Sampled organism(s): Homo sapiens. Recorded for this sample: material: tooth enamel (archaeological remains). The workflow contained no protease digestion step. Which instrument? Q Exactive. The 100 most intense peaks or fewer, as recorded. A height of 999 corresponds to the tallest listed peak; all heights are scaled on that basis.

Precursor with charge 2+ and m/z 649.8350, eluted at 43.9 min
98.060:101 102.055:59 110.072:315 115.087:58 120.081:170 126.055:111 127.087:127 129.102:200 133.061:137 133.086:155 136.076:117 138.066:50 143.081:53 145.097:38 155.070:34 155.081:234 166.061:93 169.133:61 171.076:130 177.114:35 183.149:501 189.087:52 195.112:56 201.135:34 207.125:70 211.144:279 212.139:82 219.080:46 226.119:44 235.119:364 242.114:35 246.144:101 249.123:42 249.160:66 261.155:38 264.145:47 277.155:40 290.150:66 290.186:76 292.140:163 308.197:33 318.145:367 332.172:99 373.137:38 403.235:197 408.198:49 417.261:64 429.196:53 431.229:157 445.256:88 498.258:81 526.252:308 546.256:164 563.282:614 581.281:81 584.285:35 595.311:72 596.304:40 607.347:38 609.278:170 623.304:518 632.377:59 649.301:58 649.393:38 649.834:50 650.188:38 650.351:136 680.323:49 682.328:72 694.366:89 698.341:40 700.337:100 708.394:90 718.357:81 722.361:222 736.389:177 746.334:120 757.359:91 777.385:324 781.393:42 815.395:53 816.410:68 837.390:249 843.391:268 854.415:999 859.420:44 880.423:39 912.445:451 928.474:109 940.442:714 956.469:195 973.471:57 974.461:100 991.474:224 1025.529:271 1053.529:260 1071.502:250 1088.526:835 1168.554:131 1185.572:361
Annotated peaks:
  110.072 imm. H
  127.087 int. PG-28
  133.061 y1
  136.076 imm. Y
  155.081 int. PG
  183.149 a2
  195.112 int. PP
  207.125 int. PH-28
  211.144 b2
  235.119 int. PH
  246.144 y2
  249.160 int. YI-28
  277.155 int. YI
  290.186 b3-18
  292.140 int. HPG
  308.197 b3
  318.145 int. PGY
  332.172 int. PPH
  417.261 a4
  429.196 int. HPGH
  431.229 int. PGYI
  445.256 b4
  526.252 int. PHPGH
  546.256 y5-17
  563.282 y5
  609.278 int. PGHPGY
  623.304 int. PPHPGH
  649.834 prec^2
  700.337 y6
  708.394 a7
  736.389 b7
  757.359 y7
  837.390 y8-17
  854.415 y8
  991.474 y9
  1025.529 a10
  1053.529 b10
  1071.502 y10-17
  1088.526 y10
  1168.554 y11-17
  1185.572 y11
Ranking:
* LPPHPGHPGYIN (99%)
PTMs: none; Precursor mass error: -1.0 ppm; Share of listed intensity explained: 61%; Cleavages seen: 9 of 11; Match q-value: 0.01; Measured neutral mass: 1297.655 Da; Order not shown by the fragments: P8-Y10